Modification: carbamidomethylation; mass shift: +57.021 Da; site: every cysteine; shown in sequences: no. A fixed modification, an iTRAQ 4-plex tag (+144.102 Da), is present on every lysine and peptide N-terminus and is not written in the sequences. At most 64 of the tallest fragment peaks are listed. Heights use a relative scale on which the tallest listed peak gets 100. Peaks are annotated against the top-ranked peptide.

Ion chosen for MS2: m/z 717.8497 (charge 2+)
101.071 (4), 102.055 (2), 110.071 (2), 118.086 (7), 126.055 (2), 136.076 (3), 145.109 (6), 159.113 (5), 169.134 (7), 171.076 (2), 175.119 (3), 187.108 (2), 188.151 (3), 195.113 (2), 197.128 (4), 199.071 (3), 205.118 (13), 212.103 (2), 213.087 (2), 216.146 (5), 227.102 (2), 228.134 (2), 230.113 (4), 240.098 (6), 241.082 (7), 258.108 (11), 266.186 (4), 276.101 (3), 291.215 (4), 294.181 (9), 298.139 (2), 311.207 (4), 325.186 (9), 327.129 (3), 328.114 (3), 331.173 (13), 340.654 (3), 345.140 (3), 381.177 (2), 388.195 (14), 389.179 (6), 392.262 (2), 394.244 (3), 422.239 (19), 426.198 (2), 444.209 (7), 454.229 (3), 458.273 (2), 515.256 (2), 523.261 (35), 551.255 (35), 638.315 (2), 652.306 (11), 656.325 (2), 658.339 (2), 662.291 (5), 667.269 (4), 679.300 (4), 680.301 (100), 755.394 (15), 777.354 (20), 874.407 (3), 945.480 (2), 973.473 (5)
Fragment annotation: 118.086: y(1), 205.118: y(2), 658.339: y(6), 755.394: y(7), 216.146: b(1), 331.173: b(2), 388.195: b(3), 551.255: b(4), 680.301: b(5), 777.354: b(6), 874.407: b(7), 973.473: b(8), 187.108: y(2)-H2O, 444.209: y(4)-H2O, 662.291: b(5)-H2O, 188.151: a(1), 523.261: a(4), 652.306: a(5), 945.480: a(8), 169.134: internal PV-CO, 195.113: internal PP, 197.128: internal PV, 227.102: internal EP, 228.134: internal VQ, 230.113: internal QE-CO, 240.098: internal QE-H2O, 258.108: internal QE, 294.181: internal PPV, 325.186: internal PVQ, 327.129: internal QES-H2O, 345.140: internal QES, 422.239: internal PPVQ, 454.229: internal PVQE, 638.315: internal PPVQES, 101.071: Imm-Q, 102.055: Imm-E, 136.076: Imm-Y, 145.109: intact tag
Match: ADGYEPPVQESV
How sure: 99%
PTMs: only the fixed ones | Mass error: +3.6 ppm | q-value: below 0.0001 | Neutral mass: 1433.685 Da

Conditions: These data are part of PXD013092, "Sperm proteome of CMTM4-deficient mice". The biological material was derived from Mus musculus. The protein sample was treated with trypsin for digestion. Spectra from Q Exactive.